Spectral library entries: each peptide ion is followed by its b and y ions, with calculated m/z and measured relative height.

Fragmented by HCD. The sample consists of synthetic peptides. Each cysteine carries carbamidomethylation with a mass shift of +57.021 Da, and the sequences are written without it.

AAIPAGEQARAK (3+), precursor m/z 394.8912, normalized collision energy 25
143.081(50) (b2)
256.166(40) (b3)
380.209(30) (y7^2)
415.728(60) (y8^2)
445.288(20) (y4)
464.254(999) (y9^2)
520.796(100) (y10^2)
556.315(10) (y11^2)
573.347(30) (y5)
702.389(10) (y6)
759.411(100) (y7)
830.448(70) (y8)

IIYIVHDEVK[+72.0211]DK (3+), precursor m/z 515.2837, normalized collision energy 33
147.113(478) (y1)
227.175(437) (b2)
262.140(195) (y2)
390.239(95) (b3)
462.256(283) (y3)
471.730(999) (y7^2)
521.264(702) (y8^2)
561.324(121) (y4)
577.806(234) (y9^2)
659.338(631) (y10^2)
690.367(207) (y5)
715.880(124) (y11^2)
805.394(566) (y6)
942.453(722) (y7)
1041.521(465) (y8)
1154.605(77) (y9)

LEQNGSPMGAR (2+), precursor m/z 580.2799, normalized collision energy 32
175.119(80) (y1)
243.134(310) (b2)
246.156(20) (y2)
266.139(190) (y5^2)
303.178(190) (y3)
309.655(20) (y6^2)
371.193(80) (b3)
434.218(80) (y4)
459.217(60) (y9^2)
485.235(20) (b4)
531.271(999) (y5)
542.257(10) (b5)
618.303(190) (y6)
675.324(559) (y7)
789.367(739) (y8)
917.426(519) (y9)
1046.468(70) (y10)

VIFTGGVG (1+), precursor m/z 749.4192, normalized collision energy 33
175.108(120) (y2)
213.160(999) (b2)
232.129(80) (y3)
289.151(120) (y4)
360.228(330) (b3)
390.198(250) (y5)
461.276(150) (b4)
518.297(50) (b5)
537.267(150) (y6)
575.319(250) (b6)
650.351(20) (y7)
674.387(70) (b7)

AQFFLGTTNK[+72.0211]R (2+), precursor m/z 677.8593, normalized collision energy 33
175.119(108) (y1)
200.103(738) (b2)
347.171(329) (b3)
489.278(48) (y3)
494.240(36) (b4)
590.326(104) (y4)
664.345(32) (b6)
691.373(128) (y5)
748.395(999) (y6)
861.479(622) (y7)
980.484(11) (b9)
1008.547(430) (y8)
1155.616(533) (y9)

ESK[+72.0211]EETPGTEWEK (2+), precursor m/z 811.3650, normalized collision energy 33
147.113(90) (y1)
217.082(11) (b2)
276.155(60) (y2)
417.198(169) (b3)
423.703(12) (y7^2)
462.235(181) (y3)
546.241(24) (b4)
591.277(70) (y4)
692.325(44) (y5)
749.346(103) (y6)
846.399(999) (y7)
947.447(321) (y8)
1076.490(224) (y9)
1205.532(254) (y10)
1405.648(24) (y11)

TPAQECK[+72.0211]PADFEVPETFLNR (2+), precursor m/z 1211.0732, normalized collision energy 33
175.119(239) (y1)
199.108(99) (b2)
270.145(150) (b3)
398.203(195) (b4)
527.246(165) (b5)
549.314(90) (y4)
650.362(179) (y5)
876.457(812) (y7)
975.526(183) (y8)
1251.637(266) (y10)
1366.664(98) (y11)
1534.754(999) (y13)
1734.870(90) (y14)

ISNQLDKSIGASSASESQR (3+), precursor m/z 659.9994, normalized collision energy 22
175.119(57) (y1)
201.123(113) (b2)
303.178(38) (y2)
303.646(19) (y5^2)
315.166(19) (b3)
339.164(38) (y6^2)
382.680(57) (y7^2)
390.210(189) (y3)
426.196(207) (y8^2)
443.225(132) (b4)
443.735(57) (b8^2)
461.715(57) (y9^2)
490.226(151) (y10^2)
500.277(57) (b9^2)
519.252(264) (y4)
528.788(57) (b10^2)
546.768(38) (y11^2)
556.309(132) (b5)
564.306(245) (b11^2)
606.284(999) (y5)
607.822(264) (b12^2)
651.338(151) (b13^2)
654.331(848) (y13^2)
671.336(75) (b6)
677.321(659) (y6)
686.857(94) (b14^2)
711.845(151) (y14^2)
730.373(75) (b15^2)
764.353(584) (y7)
768.387(207) (y15^2)
794.894(38) (b16^2)
799.431(38) (b7)
832.416(94) (y16^2)
851.385(490) (y8)
886.463(151) (b8)
889.437(189) (y17^2)
922.422(94) (y9)
932.953(189) (y18^2)
979.444(377) (y10)
999.547(170) (b9)
1056.568(75) (b10)
1127.605(113) (b11)
1214.638(38) (b12)

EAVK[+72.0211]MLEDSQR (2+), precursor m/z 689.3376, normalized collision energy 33
175.119(176) (y1)
201.087(261) (b2)
300.155(35) (b3)
303.178(41) (y2)
390.210(248) (y3)
500.271(35) (b4)
505.237(170) (y4)
539.763(79) (y8^2)
634.279(316) (y5)
747.363(583) (y6)
878.404(999) (y7)
1078.520(567) (y8)
1177.588(96) (y9)

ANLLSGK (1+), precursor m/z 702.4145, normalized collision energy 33
147.113(80) (y1)
186.087(789) (b2)
204.134(160) (y2)
291.166(759) (y3)
299.171(999) (b3)
404.250(340) (y4)
412.255(100) (b4)
499.287(50) (b5)
517.334(160) (y5)
556.309(20) (b6)
631.377(50) (y6)

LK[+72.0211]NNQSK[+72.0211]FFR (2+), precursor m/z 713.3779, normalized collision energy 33
175.119(216) (y1)
314.207(245) (b2)
322.187(96) (y2)
428.250(54) (b3)
469.256(144) (y3)
542.293(14) (b4)
656.836(28) (y9^2)
669.372(98) (y4)
756.404(256) (y5)
884.462(140) (y6)
998.505(275) (y7)
1112.548(999) (y8)
1312.664(56) (y9)